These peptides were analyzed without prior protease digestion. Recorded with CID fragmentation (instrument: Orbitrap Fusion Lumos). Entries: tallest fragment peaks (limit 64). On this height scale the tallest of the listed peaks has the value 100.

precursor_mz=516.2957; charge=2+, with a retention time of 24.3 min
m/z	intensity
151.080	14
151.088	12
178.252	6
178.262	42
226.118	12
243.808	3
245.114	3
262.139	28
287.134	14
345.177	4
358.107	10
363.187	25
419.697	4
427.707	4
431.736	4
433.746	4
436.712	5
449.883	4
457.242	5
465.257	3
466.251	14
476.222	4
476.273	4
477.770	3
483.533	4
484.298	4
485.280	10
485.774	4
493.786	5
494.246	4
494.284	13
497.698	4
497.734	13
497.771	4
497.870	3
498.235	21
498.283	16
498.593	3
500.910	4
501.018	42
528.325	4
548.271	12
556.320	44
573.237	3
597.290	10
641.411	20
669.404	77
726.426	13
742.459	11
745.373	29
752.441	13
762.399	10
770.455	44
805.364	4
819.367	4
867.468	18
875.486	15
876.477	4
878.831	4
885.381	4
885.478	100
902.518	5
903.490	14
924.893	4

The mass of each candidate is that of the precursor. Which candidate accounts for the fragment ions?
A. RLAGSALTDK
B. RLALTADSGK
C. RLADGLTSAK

Select A (RLAGSALTDK).

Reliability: near certain, 99%
Matched peaks:
262.139 y2
363.187 y3
476.273 y4
762.399 y8
875.486 y9
485.280 b5
556.320 b6
669.404 b7
770.455 b8
885.478 b9
245.114 y2-NH3
345.177 y3-H2O
745.373 y8-NH3
752.441 b8-H2O
867.468 b9-H2O
528.325 a6
641.411 a7
742.459 a8
287.134 AGSA internal